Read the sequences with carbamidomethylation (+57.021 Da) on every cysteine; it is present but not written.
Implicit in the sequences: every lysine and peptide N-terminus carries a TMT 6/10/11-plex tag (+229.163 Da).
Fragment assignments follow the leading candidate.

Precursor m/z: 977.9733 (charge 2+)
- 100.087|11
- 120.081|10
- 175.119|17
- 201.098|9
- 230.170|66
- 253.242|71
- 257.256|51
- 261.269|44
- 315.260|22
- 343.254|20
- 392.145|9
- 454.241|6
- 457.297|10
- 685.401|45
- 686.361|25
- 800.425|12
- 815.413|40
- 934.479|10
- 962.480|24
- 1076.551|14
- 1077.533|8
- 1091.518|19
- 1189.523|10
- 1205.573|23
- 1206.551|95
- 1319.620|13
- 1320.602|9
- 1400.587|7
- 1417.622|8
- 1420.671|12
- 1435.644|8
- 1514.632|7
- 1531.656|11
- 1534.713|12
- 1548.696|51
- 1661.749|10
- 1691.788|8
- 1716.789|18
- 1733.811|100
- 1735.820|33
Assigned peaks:
y(1)	175.119
b(1)	343.254
b(2)	457.297
b(4)	686.361
b(5)	815.413
b(6)	962.480
b(7)	1091.518
b(8)	1206.551
b(9)	1319.620
b(10)	1420.671
b(11)	1534.713
y(6)-CH4SO	685.401
y(7)-CH4SO	800.425
y(10)-CH4SO	1205.573
y(11)-CH4SO	1320.602
y(13)-CH4SO	1548.696
b(8)-NH3	1189.523
a(1)	315.260
a(6)	934.479
DEF internal	392.145
imm(F)	120.081
tag ion	230.170
Peptide call: INNDEFEDLTNVM(ox)R 0.99
PTMs: oxidation on M13; Molecular formula: C79[13C]4H132N21[15N]O30S; Mass error: +0.8 ppm; Bond coverage: 11 of 13; Stretches of unproven order: N3-D4, V12-M13

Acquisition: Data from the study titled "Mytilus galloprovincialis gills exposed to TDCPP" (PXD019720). The origin of the sample is Mytilus galloprovincialis. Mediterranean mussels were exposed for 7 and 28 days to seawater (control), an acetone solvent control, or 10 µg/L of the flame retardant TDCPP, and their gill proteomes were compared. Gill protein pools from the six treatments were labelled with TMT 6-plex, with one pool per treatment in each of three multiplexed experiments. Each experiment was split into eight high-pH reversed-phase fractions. The sample: run type: fraction series; material: gills; mixed conditions: control, solvent control (acetone) and TDCPP 10 µg/L at 7 and 28 days; extract: high pH reversed-phase peptide fraction; fraction: fraction 3. The digest was prepared with trypsin. Instrument of acquisition: LTQ Orbitrap Elite.